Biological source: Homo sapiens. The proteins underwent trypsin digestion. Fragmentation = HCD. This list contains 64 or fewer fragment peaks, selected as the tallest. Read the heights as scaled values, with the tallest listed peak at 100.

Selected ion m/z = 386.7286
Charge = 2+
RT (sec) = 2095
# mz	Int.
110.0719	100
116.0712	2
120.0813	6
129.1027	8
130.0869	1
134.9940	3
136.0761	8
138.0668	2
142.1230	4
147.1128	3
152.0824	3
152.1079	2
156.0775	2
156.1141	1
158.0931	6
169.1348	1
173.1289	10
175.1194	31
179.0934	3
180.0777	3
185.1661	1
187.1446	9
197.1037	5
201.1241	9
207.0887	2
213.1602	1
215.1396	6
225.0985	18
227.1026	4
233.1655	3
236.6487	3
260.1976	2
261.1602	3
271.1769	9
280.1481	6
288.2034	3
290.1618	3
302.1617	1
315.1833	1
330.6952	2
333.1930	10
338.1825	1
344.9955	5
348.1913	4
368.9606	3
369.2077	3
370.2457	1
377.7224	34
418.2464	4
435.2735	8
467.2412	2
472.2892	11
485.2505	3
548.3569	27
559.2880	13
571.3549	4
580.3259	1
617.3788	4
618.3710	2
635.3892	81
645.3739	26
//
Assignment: HSLFLR
Confidence: 0.65
Other possibilities: HSLFIR (0.35)
Leucine and isoleucine cannot be told apart here.
Measured neutral mass: 771.443 Da
Ions assigned (first sequence): 110.0719 immonium H, 120.0813 immonium F, 158.0931 y1-NH3, 173.1289 internal SL-CO, 175.1194 y1, 197.1037 a2, 201.1241 internal SL, 207.0887 b2-H2O, 225.0985 b2, 233.1655 internal LF-CO, 261.1602 internal LF, 271.1769 y2-NH3, 288.2034 y2, 338.1825 b3, 348.1913 internal SLF, 377.7224 precursor-H2O(2+), 418.2464 y3-NH3, 435.2735 y3, 467.2412 b4-H2O, 485.2505 b4, 548.3569 y4, 580.3259 b5-H2O, 617.3788 y5-H2O, 635.3892 y5